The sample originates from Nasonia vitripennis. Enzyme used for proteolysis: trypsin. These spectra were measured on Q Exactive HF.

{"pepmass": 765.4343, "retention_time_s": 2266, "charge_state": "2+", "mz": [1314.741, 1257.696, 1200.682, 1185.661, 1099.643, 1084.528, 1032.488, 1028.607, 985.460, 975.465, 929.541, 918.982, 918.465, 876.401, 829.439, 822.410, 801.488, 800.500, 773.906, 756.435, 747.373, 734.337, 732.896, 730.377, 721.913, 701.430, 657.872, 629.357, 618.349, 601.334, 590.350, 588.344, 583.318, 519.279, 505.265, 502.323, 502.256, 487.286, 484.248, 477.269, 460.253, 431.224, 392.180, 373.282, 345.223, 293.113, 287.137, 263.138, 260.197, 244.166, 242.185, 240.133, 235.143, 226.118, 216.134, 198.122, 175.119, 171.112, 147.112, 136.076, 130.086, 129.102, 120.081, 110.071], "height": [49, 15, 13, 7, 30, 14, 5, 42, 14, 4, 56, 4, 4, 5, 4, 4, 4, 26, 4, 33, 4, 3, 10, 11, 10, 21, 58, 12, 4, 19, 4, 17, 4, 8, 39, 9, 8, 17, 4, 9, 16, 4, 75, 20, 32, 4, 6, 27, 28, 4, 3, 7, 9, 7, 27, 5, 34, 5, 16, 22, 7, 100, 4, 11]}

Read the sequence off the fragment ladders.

Given a precursor m/z of 765.4343 and a charge of 2+, the neutral mass equals 1528.854 Da.

y ions: C-terminus first, starting mass water plus a proton (19.018):
y1 175.119: +156.101 = R
y3 345.223: +170.104 = a gap that fits A + V, or G + L/I (order open)
y4 460.253: +115.030 = D
y5 588.344: +128.091 = K
y6 701.430: +113.086 = L/I
y7 800.500: +99.070 = V
y8 929.541: +129.041 = E
y9 1028.607: +99.066 = V
y10 1099.643: +71.036 = A
y11 1200.682: +101.039 = T
y12 1257.696: +57.014 = G
From the last y ion to the whole peptide (MH+): 272.17 = an unread stretch

b ladder, starting at 1.007 for a proton, read from the N-terminus:
b2 216.134: +215.127 = a gap that fits K + S (order open)
b 431.224: +215.090 = a gap that fits N + T, or Q + S (order open)
b 502.256: +71.032 = A
b 601.334: +99.078 = V
b 730.377: +129.043 = E
b 829.439: +99.062 = V
b 1185.661: +356.222 = an unread stretch
The gap from the last b ion to the whole peptide (MH+, less water) is 326.19, which corresponds to an unread stretch

Given the precursor mass, the b ion at 216.134 and the y ion at 1257.696 break bonds that are 57.04 apart: G

From these steps alone: <215.127>GGTAVEVLKD<170.104>R. L = Leu or Ile.

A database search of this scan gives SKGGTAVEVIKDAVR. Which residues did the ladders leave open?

215.127 Da is SK, whose residues add up to 215.127.
170.104 Da is AV, whose residues add up to 170.106.
Its calculated mass is 1528.857 Da, and the precursor gives 1528.854.

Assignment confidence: 99%
Peak assignments: 171.112 is AV internal, 175.119 is y(1), 198.122 is b(2)-H2O, 216.134 is b(2), 242.185 is IK internal, 287.137 is GGTA internal, 345.223 is y(3), 431.224 is b(5), 460.253 is y(4), 484.248 is b(6)-H2O, 502.256 is b(6), 583.318 is b(7)-H2O, 588.344 is y(5), 601.334 is b(7), 629.357 is y(12)++, 657.872 is y(13)++, 701.430 is y(6), 721.913 is y(14)++, 730.377 is b(8), 756.435 is p-H2O++, 800.500 is y(7), 829.439 is b(9), 929.541 is y(8), 1028.607 is y(9), 1099.643 is y(10), 1185.661 is b(12), 1200.682 is y(11), 1257.696 is y(12), 1314.741 is y(13)